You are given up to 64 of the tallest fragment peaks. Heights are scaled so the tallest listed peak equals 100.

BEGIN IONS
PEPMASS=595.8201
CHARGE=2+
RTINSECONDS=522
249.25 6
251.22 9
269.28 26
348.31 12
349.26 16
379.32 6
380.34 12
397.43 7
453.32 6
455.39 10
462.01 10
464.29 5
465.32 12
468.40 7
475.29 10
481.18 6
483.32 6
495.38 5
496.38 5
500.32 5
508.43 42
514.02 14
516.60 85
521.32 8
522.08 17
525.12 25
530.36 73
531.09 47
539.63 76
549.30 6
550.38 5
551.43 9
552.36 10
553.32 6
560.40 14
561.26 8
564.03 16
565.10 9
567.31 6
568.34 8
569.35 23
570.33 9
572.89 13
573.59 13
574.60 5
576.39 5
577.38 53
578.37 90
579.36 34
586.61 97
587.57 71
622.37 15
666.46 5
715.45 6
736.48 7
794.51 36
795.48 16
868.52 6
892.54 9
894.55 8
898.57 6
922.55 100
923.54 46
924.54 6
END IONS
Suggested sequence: AAGVRNPQQHL
Certainty: 99%
Other possibilities: none close
Modified residues: none
Elemental formula: C50H83N19O15
Matched intensity: 43%
Order not fixed by the main ion series: A2-G3
Explained peaks:
- 251.22: y2-H2O
- 269.28: y2
- 379.32: y3-H2O
- 380.34: y3-NH3
- 455.39: b5
- 462.01: b9++
- 496.38: y8++
- 525.12: y9++ or y4
- 530.36: b10++
- 551.43: b6-H2O
- 552.36: b6-NH3
- 560.40: y10++
- 569.35: b6
- 570.33: b6 iso1
- 586.61: p-H2O++
- 622.37: y5
- 666.46: b7
- 736.48: y6
- 794.51: b8
- 795.48: b8 iso1
- 892.54: y7
- 894.55: a9
- 922.55: b9
- 923.54: b9 iso1

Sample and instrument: Organism(s): Homo sapiens. Recorded for this sample: strain: MCF-10A; material: cells, GFP-CELF1 immunoprecipitate gel band; genotype: overexpression of GFP-tagged wild-type CELF1; extract: chymotrypsin digest. Digestion of the proteins employed chymotrypsin. Mass spectrometer: Orbitrap Fusion Lumos. Fragmentation method: CID. The fragment scans are low resolution (about ±0.5 m/z).